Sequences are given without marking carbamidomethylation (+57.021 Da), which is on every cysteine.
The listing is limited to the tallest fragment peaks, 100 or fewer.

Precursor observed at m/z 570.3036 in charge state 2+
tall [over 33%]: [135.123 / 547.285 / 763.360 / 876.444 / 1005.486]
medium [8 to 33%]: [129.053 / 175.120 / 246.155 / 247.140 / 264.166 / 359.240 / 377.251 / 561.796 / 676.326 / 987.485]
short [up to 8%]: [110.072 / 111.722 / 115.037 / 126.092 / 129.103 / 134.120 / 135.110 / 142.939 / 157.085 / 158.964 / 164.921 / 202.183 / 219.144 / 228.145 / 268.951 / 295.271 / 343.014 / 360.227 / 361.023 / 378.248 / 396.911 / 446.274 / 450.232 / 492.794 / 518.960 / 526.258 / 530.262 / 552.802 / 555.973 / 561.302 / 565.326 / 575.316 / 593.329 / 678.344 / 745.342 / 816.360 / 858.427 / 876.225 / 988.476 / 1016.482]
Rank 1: K[Label:13C(6)]FIWM[Oxidation]DGSK[Label:13C(6)]
Conf.: 95%
Modifications: a heavy SILAC label on K1, oxidation on M5 and a heavy SILAC label on K9
Chemical formula: C40[13C]12H78N12O14S
Matched intensity: 28%
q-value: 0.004
Organism: Mus musculus
Measured neutral mass: 1138.593 Da
Peak assignments:
745.34	y6
858.43	y7
1005.49	y8
987.49	b8
135.12	y1-H2O
378.25	b3-NH3
561.30	p-H2O++
561.80	p-NH3++

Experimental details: Species sampled: Mus musculus. Sample conditions: material: liver; genotype: Acsf3 knockdown (sh-Acsf3); time: 21 hour; extract: anti-malonyl-lysine antibody enrichment; spike-in: heavy SILAC liver reference mix. The proteins had been digested by trypsin. The spectra come from Orbitrap Exploris 480, and fragmentation was by HCD.